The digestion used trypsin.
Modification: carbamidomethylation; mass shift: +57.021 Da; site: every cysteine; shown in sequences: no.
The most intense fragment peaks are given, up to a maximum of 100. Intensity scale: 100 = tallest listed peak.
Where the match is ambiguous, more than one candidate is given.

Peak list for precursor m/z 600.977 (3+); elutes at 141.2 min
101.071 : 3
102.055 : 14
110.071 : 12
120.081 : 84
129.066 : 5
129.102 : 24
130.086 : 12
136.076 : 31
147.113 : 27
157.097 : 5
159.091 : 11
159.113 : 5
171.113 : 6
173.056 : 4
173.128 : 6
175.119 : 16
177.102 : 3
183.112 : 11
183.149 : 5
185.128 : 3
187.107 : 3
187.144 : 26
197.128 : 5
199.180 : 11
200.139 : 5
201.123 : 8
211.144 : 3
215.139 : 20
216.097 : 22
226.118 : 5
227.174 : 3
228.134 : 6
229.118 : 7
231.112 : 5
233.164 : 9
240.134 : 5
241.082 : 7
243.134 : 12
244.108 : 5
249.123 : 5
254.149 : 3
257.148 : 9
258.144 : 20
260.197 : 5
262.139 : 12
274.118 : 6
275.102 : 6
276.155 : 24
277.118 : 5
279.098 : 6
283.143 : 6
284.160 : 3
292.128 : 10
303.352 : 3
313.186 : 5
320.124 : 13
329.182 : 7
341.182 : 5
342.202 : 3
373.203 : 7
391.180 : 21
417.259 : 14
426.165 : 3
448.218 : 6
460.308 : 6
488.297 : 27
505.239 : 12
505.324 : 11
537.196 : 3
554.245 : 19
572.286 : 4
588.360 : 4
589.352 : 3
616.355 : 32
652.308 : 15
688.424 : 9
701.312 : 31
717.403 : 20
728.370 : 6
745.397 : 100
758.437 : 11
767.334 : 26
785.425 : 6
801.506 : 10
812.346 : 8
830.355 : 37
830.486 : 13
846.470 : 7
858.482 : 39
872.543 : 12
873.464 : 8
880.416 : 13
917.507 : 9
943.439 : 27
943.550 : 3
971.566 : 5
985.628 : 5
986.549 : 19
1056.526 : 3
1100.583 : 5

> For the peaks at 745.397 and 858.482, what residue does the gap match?
Delta = 113.085; match: leucine or isoleucine (L/I) (residue mass 113.084).

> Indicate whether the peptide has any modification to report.
No reportable modification.

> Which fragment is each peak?
ion	m/z
y1 +K	147.113
y2 +E	276.155
y3 +D	391.180
y4 +Y	554.245
y5 +F	701.312
y6 +E	830.355
y7 +I	943.439
y8 +L	1056.526
b3 +RFI	417.259
b4 +A	488.297
b5 +Q	616.355
b6 +E	745.397
b6^2	373.203
b7 +L	858.482
b8 +I	971.566
y1-18	129.102
y1-17	130.086
y2-18	258.144
y6-18	812.346
b6-17	728.370
a5	588.360
a6	717.403
a7	830.486
internal IA	185.128
internal LI-28	199.180
internal EL-28	215.139
internal LI	227.174
internal EL	243.134
internal EF-28	249.123
internal EF	277.118
internal YD	279.098
internal IAQ	313.186
internal FYD	426.165
immonium Q	101.071
immonium E	102.055
immonium F	120.081
immonium Y	136.076

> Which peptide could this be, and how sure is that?
RFIAQELIEFYDEK
Certainty: near certain, 99%

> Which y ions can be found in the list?
y1, y2, y3, y4, y5, y6, y7 and y8.

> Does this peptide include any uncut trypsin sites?
1 missed: after R1.

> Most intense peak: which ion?
The signal at m/z 745.397 is annotated b6: the first 6 residues (RFIAQE), charge 1+.

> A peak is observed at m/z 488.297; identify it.
The ion at m/z 488.297 is b4, corresponding to the first 4 residues (RFIA), charge 1+.